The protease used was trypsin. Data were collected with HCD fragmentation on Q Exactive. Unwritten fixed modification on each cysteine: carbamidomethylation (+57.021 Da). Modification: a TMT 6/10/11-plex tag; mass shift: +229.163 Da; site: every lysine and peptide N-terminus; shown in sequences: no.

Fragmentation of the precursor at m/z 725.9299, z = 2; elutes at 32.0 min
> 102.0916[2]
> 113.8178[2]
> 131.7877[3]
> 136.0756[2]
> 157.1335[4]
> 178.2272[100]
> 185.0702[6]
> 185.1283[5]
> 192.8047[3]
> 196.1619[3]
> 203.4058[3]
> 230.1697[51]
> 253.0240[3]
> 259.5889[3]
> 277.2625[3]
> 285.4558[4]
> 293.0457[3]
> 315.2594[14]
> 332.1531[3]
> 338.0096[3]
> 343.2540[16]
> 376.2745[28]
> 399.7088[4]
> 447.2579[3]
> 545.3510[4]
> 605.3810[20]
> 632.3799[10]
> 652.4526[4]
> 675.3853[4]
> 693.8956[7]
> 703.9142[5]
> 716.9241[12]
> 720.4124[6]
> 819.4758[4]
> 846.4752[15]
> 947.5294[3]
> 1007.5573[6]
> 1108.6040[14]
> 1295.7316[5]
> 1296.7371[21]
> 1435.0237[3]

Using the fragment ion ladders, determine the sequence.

The neutral mass is 1449.845 Da for the 2+ precursor at m/z 725.9299.

y ions: C-terminus first, starting mass water plus a proton (19.018):
y1 376.2745: +357.2567 = K(+229.16)
y3 605.3810: +229.1065 = maybe Q + T; order not shown
y4 720.4124: +115.0314 = D
y5 819.4758: +99.0634 = V
y7 1007.5573: +188.0815 = maybe G + M, or S + T; order not shown
y8 1108.6040: +101.0467 = T
Subtract the last y ion from the whole peptide (MH+): 342.25 = L/I with the terminal +229.16

b ions: N-terminus first, starting mass one proton (1.007):
b1 343.2540: +342.2467 = L/I with the terminal +229.16
b3 545.3510: +202.0970 = maybe A + M, or T + T; order not shown
b4 632.3799: +87.0289 = S
b6 846.4752: +214.0953 = maybe D + V; order not shown
b7 947.5294: +101.0542 = T
From the last b ion up to MH+ less water: 485.31 = maybe K(+229.16) + Q; order not shown

Joining the ladders at b 545.3510 and y 1007.5573: 101.05 = T
Joining the ladders at b 947.5294 and y 376.2745: 128.06 = Q

The matched peptide is LTTSVDTQK, calculated mass 1449.844 Da. These steps cannot tell L from I.

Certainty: confident
Fragment assignments: 230.1697 cleaved tag, 315.2594 a1+, 343.2540 b1+, 376.2745 y1+, 545.3510 b3+, 605.3810 y3+, 632.3799 b4+, 716.9241 precursor-H2O++, 720.4124 y4+, 819.4758 y5+, 846.4752 b6+, 947.5294 b7+, 1007.5573 y7+, 1108.6040 y8+